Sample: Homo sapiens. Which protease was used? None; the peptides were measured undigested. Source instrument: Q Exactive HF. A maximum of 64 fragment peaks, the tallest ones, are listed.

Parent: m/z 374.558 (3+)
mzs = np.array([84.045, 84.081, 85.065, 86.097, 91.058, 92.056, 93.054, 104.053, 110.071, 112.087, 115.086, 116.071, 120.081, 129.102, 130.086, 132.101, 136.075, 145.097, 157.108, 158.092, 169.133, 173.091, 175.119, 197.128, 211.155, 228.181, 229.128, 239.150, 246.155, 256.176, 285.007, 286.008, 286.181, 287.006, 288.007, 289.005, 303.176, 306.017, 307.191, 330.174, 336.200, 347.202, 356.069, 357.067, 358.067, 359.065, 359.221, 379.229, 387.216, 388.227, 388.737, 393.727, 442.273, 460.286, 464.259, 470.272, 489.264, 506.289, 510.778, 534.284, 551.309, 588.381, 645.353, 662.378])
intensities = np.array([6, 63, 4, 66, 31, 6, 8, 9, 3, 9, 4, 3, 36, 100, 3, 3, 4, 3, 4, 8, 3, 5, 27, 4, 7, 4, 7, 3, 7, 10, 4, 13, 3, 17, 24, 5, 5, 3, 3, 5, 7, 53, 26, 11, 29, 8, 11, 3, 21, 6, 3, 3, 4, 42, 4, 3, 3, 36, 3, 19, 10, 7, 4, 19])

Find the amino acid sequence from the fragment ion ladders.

Taking the precursor at m/z 374.558 with its charge of 3+, we get a neutral mass of 1120.652 Da.

Here is the y series, read from the C-terminus and starting from water plus a proton (19.018):
y1 175.119: +156.101 = R
y2 246.155: +71.036 = A
y3 347.202: +101.047 = T
y4 460.286: +113.084 = L/I
y5 588.381: +128.095 = K
Remainder from the last y ion to MH+: 533.28 = a gap (residues unknown)

From a start of one proton (1.007), the b ions read from the N-terminal end:
b2 256.176: +255.169 = a mass that would fit R + V
b3 387.216: +131.040 = M
b4 534.284: +147.068 = F
b5 662.378: +128.094 = K

Sequence with mass gaps: {255.169}MFKLTAR. Any L could be I.

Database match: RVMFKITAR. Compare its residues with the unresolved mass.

- RV: calculated 255.170, observed 255.169
Peptide mass: 1120.654 Da (calculated).

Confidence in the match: high
Ions assigned:
86.097 immonium L/I
84.081 immonium K-NH3
347.202 y3+
460.286 y4+
506.289 a4+
120.081 b2-NH3++
175.119 y1+
387.216 b3+
534.284 b4+
662.378 b5+
359.221 a3+
256.176 b2+
112.087 immonium R-NH3
104.053 immonium M
158.092 y1-NH3+
588.381 y5+
246.155 y2+
229.128 y2-NH3+
330.174 y3-NH3+
173.091 internal-TA
645.353 b5-NH3+
157.108 y1-H2O+
228.181 a2+
442.273 y4-H2O+
379.229 b6-H2O++
145.097 internal-TA-CO
239.150 b2-NH3+
286.181 y5-NH3++